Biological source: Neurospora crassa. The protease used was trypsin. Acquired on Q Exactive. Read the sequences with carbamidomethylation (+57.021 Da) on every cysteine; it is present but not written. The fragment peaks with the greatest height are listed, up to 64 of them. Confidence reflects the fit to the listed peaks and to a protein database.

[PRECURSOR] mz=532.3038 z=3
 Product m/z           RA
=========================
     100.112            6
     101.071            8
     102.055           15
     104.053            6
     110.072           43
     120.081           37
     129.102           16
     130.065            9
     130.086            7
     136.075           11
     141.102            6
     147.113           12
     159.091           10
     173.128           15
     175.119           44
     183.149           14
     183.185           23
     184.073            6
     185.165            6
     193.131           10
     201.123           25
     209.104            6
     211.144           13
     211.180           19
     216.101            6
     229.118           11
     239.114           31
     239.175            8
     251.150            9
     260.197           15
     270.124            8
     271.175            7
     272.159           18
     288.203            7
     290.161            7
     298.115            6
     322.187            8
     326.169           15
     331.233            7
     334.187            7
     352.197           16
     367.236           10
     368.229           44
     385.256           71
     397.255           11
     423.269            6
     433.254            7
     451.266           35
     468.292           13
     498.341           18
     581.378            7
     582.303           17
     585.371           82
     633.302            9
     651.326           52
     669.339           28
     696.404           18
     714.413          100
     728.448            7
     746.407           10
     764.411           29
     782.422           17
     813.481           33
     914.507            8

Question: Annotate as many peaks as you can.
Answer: imm E 102.055; imm M 104.053; imm H 110.072; internal SL-28 173.128; y1 175.119; internal LP-28 183.149; y3^2+ 193.131; internal SL 201.123; internal LP 211.144; internal VE 229.118; b2 239.114; y2-17 271.175; y2 288.203; b6-18^2+ 326.169; b3-18 334.187; b3 352.197; y3-17 368.229; y3 385.256; a4 423.269; b4-18 433.254; b4 451.266; y4 498.341; b5 582.303; y5 585.371; b6-18 651.326; b6 669.339; y6-18 696.404; y6 714.413; b7-18 764.411; b7 782.422; y7 813.481

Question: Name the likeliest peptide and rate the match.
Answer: HTIVMSLVESLPLR (99%)

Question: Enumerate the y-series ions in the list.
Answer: y1, y2, y3, y4, y5, y6 and y7.

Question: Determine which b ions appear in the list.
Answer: b2, b3, b4, b5, b6 and b7.

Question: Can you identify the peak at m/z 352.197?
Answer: m/z 352.197 is due to b3, that is, the first 3 residues (HTI), charge 1+.

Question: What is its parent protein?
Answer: Serine/threonine-protein kinase RIO2 (rbg-40, Q7S8R7), residues 185 to 198.